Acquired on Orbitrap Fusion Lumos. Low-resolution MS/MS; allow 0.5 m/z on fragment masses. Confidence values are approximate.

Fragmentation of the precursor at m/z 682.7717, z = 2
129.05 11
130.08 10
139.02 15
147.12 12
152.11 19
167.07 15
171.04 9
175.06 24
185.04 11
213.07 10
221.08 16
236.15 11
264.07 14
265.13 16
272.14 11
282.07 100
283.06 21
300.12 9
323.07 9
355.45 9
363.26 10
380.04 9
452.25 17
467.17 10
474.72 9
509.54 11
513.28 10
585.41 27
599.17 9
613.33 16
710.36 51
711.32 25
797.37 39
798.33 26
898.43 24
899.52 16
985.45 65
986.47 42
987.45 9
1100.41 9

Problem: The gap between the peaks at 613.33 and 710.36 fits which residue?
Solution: The residue mass of proline (P) is 97.05, which matches the gap of 97.03.

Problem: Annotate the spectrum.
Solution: 175.06 [y1 +R]; 363.26 [y3 +ST]; 613.33 [y5 +SY]; 710.36 [y6 +P]; 797.37 [y7 +S]; 898.43 [y8 +T]; 985.45 [y9 +S]; 1100.41 [y10 +D]; 265.13 [b2 +S(ph)P]; 380.04 [b3 +D]; 467.17 [b4 +S]; 167.07 [b2-H3PO4]; 282.07 [b3-H3PO4]; 711.32 [y6 isotope]; 798.33 [y7 isotope]; 899.52 [y8 isotope]; 986.47 [y9 isotope]

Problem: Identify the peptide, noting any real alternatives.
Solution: S(ph)PDSTSPSYSTR
Estimated confidence: secure
Alternatives: none close

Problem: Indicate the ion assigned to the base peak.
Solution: m/z 282.07: b3-H3PO4, the first 3 residues (SPD), charge 1+ after loss of phosphoric acid.

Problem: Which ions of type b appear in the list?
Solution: b2, b3 and b4.

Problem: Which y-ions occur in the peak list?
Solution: y1, y3, y5, y6, y7, y8, y9 and y10.

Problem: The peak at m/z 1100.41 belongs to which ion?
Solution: The ion at m/z 1100.41 is y10, corresponding to the last 10 residues (DSTSPSYSTR), charge 1+.